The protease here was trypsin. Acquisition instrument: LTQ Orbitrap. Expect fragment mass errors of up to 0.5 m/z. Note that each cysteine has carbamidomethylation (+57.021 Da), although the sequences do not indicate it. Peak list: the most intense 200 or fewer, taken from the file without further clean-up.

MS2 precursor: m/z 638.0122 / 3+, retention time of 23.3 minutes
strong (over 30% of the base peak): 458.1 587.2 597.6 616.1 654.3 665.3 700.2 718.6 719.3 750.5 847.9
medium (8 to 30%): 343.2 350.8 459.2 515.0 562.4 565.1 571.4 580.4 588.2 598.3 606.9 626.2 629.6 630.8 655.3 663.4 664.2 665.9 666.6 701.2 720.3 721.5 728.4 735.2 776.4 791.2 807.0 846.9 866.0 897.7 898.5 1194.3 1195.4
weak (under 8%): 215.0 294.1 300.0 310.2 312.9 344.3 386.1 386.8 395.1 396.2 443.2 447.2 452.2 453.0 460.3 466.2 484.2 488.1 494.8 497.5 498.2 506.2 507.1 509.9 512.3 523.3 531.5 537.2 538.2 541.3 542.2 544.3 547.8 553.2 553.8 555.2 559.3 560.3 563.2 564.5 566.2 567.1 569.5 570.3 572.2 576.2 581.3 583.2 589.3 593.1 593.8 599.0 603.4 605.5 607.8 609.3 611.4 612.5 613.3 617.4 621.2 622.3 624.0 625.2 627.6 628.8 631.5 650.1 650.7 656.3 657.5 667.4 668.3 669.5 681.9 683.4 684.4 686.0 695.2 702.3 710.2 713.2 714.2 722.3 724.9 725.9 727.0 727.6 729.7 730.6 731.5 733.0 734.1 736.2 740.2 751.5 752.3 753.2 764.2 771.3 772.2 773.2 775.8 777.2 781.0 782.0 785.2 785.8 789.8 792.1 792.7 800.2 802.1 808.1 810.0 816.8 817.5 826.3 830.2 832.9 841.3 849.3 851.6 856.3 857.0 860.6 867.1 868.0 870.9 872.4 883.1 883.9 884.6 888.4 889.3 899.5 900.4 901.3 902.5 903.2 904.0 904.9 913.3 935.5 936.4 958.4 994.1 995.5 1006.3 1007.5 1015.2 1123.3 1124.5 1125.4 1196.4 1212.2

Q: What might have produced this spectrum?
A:
#1 EAVLGLVAMKEALEDPAR: almost certain

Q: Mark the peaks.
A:
| m/z | ion |
|---|---|
| 343.2 | y3 +PAR |
| 458.1 | y4 +D |
| 587.2 | y5 +E |
| 700.2 | y6 +L |
| 350.8 | y6 2+ |
| 771.3 | y7 +A |
| 900.4 | y8 +E |
| 515.0 | y9 2+ +K |
| 580.4 | y10 2+ +M |
| 616.1 | y11 2+ +A |
| 665.3 | y12 2+ +V |
| 750.5 | y14 2+ +GL |
| 807.0 | y15 2+ +L |
| 663.4 | b13 2+ |
| 728.4 | b14 2+ +E |
| 562.4 | b11-H2O 2+ |
| 776.4 | b15-H2O 2+ |
| 606.9 | b12 2+ or y11-H2O 2+ |
| 654.3 | b13-H2O 2+ or a7 |
| 719.3 | b14-H2O 2+ or b14-NH3 2+ |
| 459.2 | y4 M+1 |
| 588.2 | y5 M+1 |
| 701.2 | y6 M+1 |
| 772.2 | y7 M+1 |
| 901.3 | y8 M+1 |